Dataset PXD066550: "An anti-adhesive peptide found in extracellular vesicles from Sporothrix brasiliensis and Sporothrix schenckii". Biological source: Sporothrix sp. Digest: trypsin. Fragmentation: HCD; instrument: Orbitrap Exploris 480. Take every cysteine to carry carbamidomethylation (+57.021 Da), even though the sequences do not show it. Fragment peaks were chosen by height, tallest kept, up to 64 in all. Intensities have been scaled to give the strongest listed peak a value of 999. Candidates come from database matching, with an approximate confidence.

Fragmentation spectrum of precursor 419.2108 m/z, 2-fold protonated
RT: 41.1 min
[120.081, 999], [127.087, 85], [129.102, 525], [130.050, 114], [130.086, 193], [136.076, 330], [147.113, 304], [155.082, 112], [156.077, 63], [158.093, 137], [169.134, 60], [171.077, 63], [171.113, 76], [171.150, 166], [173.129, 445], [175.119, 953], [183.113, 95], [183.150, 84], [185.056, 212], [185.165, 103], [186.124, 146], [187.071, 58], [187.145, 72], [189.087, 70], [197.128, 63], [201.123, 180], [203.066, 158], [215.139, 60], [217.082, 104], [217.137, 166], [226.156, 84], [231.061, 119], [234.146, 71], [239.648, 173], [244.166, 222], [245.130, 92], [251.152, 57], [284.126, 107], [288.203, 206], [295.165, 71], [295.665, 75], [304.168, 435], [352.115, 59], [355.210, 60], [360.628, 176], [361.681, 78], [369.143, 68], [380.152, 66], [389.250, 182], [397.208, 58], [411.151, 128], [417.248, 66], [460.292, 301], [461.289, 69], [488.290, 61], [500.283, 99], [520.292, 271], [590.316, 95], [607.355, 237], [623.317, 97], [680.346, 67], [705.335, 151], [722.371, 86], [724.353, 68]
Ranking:
1. DDFATLR	near certain, 99%
Chemical formula: C36H56N10O13; Backbone bonds with an ion: 5 of 6; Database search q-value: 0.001; Protein match: Eukaryotic translation initiation factor 3 subunit G (TIF35, A0ABP0AKL4); Residues: 224-230; Precursor neutral mass: 836.407 Da; Residues the ladder does not order: none
Assignments: 175.119: y1 +R, 288.203: y2 +L, 389.250: y3 +T, 460.292: y4 +A, 607.355: y5 +F, 231.061: b2 +DD, 158.093: y1-NH3, 295.665: y5-NH3(2+), 203.066: a2, 120.081: immonium F